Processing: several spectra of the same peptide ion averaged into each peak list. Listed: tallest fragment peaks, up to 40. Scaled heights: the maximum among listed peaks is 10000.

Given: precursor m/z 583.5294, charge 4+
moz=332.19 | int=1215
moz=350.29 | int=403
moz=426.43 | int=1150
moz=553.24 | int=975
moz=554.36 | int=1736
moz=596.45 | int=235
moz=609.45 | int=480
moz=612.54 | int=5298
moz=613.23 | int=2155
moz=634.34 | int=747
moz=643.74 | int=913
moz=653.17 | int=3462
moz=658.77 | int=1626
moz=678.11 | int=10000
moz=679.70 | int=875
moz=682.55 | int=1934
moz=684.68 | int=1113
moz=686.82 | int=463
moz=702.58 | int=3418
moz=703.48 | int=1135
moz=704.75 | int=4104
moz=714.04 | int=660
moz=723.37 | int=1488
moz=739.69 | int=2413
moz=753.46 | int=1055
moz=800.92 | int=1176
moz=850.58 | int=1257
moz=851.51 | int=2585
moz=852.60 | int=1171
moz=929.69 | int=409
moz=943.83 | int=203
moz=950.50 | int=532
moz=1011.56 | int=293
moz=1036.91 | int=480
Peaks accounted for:
* 851.51 = y7
* 426.43 = y7²⁺
* 950.50 = y8 +V
* 702.58 = y12²⁺
* 612.54 = y15³⁺ +HFF
* 739.69 = y18³⁺ +SFF
* 350.29 = b3 +DSF
* 634.34 = b5 +FH
* 1036.91 = b17²⁺
* 753.46 = y7-H3PO4
* 332.19 = b3-H2O
* 1011.56 = b8-H2O
* 682.55 = b11-H2O²⁺
* 658.77 = b17-H3PO4³⁺ or b16³⁺
* 852.60 = y7 M+1
Leading candidate: DSFFHFFTSHKVPNS(+79.97)NVIK (fairly confident)
Elemental formula: C106H152N27O31P
Calculated mass: 2330.0885 Da
Explained intensity: 43%
Residues the ladder does not order: S2-F3, T8-K11, P13-V17, I18-K19

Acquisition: Sample: Plasmodium falciparum. Dissociation method: CID. Fragments were measured at unit resolution, so match them within 0.5 m/z.